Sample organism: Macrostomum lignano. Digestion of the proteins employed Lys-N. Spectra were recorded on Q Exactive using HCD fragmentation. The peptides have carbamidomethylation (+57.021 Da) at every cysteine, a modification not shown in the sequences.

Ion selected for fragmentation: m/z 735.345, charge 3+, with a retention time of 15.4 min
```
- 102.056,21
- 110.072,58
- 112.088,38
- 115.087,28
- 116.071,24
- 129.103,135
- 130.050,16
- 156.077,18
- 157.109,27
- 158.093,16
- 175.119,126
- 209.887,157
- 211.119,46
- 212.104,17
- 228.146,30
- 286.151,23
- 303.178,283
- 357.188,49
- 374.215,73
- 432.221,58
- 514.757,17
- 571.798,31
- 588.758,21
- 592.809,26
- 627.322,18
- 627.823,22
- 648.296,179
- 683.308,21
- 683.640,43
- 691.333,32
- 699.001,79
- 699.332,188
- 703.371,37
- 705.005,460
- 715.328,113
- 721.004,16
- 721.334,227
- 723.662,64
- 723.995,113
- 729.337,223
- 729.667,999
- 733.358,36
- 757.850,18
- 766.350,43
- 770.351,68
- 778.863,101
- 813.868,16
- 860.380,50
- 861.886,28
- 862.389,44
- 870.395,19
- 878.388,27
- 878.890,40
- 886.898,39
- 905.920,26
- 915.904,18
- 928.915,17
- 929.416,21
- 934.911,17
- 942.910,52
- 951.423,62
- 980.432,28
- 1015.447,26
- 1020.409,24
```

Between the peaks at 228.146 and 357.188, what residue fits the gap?
Delta = 129.042; match: glutamate (E) (residue mass 129.043).

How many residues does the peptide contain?
The peptide is 18 residues long.

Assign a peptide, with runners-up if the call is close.
* ARECRGLANRCPDSEEQR, probability 99%

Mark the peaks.
* 175.119 = y1
* 303.178 = y2
* 432.221 = y3
* 648.296 = y5
* 860.380 = y7
* 1020.409 = y8
* 588.758 = y9^2+
* 766.350 = y13^2+
* 228.146 = b2
* 357.188 = b3
* 514.757 = b9^2+
* 592.809 = b10^2+
* 778.863 = b13^2+
* 886.898 = b15^2+
* 951.423 = b16^2+
* 1015.447 = b17^2+
* 157.109 = y1-H2O
* 158.093 = y1-NH3
* 286.151 = y2-NH3
* 915.904 = y15-NH3^2+
* 980.432 = y16-NH3^2+
* 211.119 = b2-NH3
* 770.351 = b13-NH3^2+
* 813.868 = b14-NH3^2+
* 878.388 = b15-NH3^2+
* 942.910 = b16-NH3^2+
* 729.337 = p-H2O^3+
* 729.667 = p-NH3^3+
* 102.056 = immonium E
* 112.088 = immonium R-NH3
* 878.890 = b15-NH3^2+ 13C

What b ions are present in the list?
b2, b3, b9, b10, b13, b15, b16 and b17.

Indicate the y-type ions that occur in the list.
y1, y2, y3, y5, y7, y8, y9 and y13.